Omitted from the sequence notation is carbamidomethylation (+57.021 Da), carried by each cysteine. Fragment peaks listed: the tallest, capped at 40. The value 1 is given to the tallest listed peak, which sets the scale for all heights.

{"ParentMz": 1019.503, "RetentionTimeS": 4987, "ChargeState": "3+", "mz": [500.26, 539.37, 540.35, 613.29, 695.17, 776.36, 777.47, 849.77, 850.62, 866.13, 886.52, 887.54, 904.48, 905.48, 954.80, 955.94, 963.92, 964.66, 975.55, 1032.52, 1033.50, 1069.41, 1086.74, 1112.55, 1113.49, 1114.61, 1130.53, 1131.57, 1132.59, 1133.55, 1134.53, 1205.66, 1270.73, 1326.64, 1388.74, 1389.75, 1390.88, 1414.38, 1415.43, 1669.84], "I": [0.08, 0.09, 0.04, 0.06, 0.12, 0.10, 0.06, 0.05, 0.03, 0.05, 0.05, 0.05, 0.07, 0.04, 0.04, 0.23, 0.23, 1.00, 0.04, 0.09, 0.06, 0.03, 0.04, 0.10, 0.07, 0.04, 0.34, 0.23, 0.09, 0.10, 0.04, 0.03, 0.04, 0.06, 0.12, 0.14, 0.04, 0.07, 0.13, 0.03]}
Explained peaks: 500.26 (y4), 613.29 (y5), 776.36 (y6), 904.48 (y7), 975.55 (y8), 1032.52 (y9), 1133.55 (y10), 1388.74 (y13), 695.17 (y13²⁺), 866.13 (y16²⁺), 963.92 (y18²⁺), 1130.53 (b11), 1326.64 (b13), 1414.38 (b27²⁺), 886.52 (y7-H2O), 1112.55 (b11-H2O), 905.48 (y7 M+1), 1033.50 (y9 M+1), 1131.57 (b11 M+1), 1134.53 (y10 M+1)
Assignment: DEKGGDINTTVPVINDPSATGAQYINRPN
P(correct): 0.90
Modifications: none | Monoisotopic mass: 3055.4847 Da | Source protein: Casein kinase I homolog hhp1 (hhp1, P40235) | Location: 337-365 | Protein's organism: Schizosaccharomyces pombe | Neutral mass: 3055.487 Da | Order not fixed by the main ion series: D1-V11, P12-V13, I14-D16, P17-A19, N26-R27, P28-N29

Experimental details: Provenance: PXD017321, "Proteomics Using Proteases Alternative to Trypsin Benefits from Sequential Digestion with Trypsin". The material is from Schizosaccharomyces pombe OY26. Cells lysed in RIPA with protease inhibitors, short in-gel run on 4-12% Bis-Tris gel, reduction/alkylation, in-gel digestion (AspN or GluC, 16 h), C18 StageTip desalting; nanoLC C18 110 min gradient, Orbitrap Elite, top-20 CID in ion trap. Sample conditions: strain: oy26; material: whole cell lysate; extract: in-gel digest with AspN. Proteolysis was carried out with Asp-N. Instrument: LTQ Orbitrap Elite, CID. The fragment scans are low resolution (about ±0.5 m/z).